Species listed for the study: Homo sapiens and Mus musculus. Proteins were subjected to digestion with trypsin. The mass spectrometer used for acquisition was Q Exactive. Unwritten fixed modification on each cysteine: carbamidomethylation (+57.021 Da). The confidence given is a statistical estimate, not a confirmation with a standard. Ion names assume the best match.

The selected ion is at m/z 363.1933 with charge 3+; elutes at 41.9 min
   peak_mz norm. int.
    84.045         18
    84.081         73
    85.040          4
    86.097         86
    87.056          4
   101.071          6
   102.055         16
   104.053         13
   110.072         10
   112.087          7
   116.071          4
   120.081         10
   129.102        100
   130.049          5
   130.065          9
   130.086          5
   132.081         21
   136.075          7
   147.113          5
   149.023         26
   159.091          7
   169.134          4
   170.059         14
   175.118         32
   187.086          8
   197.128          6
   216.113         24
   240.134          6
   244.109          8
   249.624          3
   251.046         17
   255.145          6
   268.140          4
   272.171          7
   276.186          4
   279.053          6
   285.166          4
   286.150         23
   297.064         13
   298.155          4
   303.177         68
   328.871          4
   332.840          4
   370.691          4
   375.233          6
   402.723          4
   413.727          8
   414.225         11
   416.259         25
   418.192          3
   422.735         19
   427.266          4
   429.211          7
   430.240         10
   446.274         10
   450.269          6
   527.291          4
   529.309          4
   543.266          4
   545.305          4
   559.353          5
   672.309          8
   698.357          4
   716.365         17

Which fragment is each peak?
immonium E-H2O at 84.045, immonium K-NH3 at 84.081, immonium L/I at 86.097, immonium N at 87.056, immonium Q at 101.071, immonium E at 102.055, immonium R-NH3 at 112.087, immonium W at 159.091, y1+ at 175.118, a2+ at 216.113, b2+ at 244.109, y2-H2O+ at 285.166, y2-NH3+ at 286.150, y2+ at 303.177, y7-H2O++ at 413.727, y7-NH3++ at 414.225, y3+ at 416.259, y7++ at 422.735, internal KGNE at 429.211, y4-H2O+ at 527.291, b5+ at 543.266, y4+ at 545.305, b6+ at 672.309, y6-H2O+ at 698.357, y6+ at 716.365

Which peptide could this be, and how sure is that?
GWKGNELQR [99%]

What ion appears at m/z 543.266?
m/z 543.266 represents b5+, namely the first 5 residues (GWKGN), charge 1+.

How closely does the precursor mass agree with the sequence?
The calculated m/z equals 363.1930; accordingly, the error equals +0.9 ppm.